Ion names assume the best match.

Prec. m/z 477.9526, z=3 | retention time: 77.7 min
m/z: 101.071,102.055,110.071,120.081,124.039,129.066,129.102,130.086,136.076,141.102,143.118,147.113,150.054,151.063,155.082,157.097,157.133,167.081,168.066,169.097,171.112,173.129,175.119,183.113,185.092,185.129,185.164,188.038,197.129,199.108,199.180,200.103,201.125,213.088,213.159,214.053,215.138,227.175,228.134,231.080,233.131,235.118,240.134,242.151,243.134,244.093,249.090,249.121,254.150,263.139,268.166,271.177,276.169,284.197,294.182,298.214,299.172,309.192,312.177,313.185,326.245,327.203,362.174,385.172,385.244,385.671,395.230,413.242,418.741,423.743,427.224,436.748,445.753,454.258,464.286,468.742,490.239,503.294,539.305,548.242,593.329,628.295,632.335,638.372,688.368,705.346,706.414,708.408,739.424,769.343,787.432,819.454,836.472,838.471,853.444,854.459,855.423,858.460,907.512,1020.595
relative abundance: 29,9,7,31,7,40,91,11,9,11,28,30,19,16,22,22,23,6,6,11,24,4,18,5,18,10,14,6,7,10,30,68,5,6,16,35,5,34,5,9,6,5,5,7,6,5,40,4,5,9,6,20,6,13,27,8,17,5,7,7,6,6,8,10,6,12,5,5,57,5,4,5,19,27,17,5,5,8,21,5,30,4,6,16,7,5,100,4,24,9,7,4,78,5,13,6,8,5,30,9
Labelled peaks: 175.119 (y1+), 312.177 (y2+), 539.305 (y4+), 638.372 (y5+), 739.424 (y6+), 836.472 (y7+), 418.741 (y7++), 907.512 (y8+), 454.258 (y8++), 1020.595 (y9+), 129.066 (b2+), 200.103 (b3+), 299.172 (b4+), 819.454 (y7-NH3+), 101.071 (a2+), 271.177 (a4+), 242.151 (int AAV), 284.197 (int AVL), 298.214 (int LLA), 326.245 (int VLL), 327.203 (int VNI), 110.071 (immonium H)
Interpretation: GAAVLLAPTVNIHR, firm
PTMs: none
Error: +0.1 ppm
Bonds covered: 11 of 13
Neutral mass: 1430.836 Da
Order not fixed by the main ion series: G1-A2, N11-I12
Another precursor seems to contribute: TM[Oxidation]IEGIFK (2+), giving 147.113 (y1+), 249.090 (b2+), 294.182 (y2+), 362.174 (b3+), 464.286 (y4+), 548.242 (b5+), 593.329 (y5+), 706.414 (y6+), 853.444 (y7+)

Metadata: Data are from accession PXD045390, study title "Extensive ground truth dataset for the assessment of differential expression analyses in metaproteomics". The protease used was trypsin. Peptides were fragmented with HCD and the spectra were recorded on Orbitrap Exploris 480.